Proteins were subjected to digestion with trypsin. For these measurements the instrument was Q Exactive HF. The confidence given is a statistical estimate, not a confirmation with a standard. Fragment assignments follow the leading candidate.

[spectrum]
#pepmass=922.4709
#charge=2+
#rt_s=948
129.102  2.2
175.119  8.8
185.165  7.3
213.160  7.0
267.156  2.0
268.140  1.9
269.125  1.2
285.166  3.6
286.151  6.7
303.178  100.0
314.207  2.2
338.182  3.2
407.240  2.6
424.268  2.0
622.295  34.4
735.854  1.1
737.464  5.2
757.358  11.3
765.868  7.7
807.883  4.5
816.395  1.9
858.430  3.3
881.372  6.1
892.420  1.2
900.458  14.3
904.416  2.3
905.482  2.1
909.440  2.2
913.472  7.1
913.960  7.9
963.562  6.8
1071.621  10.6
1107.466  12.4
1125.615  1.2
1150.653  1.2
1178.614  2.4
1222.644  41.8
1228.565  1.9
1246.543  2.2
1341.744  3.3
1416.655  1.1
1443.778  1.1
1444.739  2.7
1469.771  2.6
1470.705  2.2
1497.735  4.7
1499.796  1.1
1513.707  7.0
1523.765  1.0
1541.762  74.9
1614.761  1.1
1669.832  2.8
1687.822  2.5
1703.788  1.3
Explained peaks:
- 175.119: y1 +R
- 303.178: y2 +Q
- 622.295: y5 +FGD
- 881.372: y8 +GSD
- 1107.466: y10 +PE
- 765.868: y14^2
- 816.395: y15^2 +T
- 213.160: b2 +LV
- 314.207: b3 +T
- 737.464: b7
- 963.562: b9 +PE
- 1222.644: b12 +GSD
- 1541.762: b15 +FGD
- 1669.832: b16 +Q
- 285.166: y2-H2O
- 286.151: y2-NH3
- 1246.543: y11-NH3
- 1416.655: y13-NH3
- 1513.707: y14-NH3
- 757.358: y14-NH3^2
- 1614.761: y15-NH3
- 807.883: y15-NH3^2
- 185.165: a2
- 913.472: precursor-H2O^2
- 913.960: precursor-NH3^2
- 424.268: int PGIR
Best hit: LVTPGIRPEGSDFGDQR
Confidence: probable, 90%
Alternative assignments: none close
Mods: none
Molecular formula: C79H126N24O27
Bonds covered: 7 of 16
Residues whose order the peaks leave open: L1-V2, P4-R7, P8-E9, G10-D12, F13-D15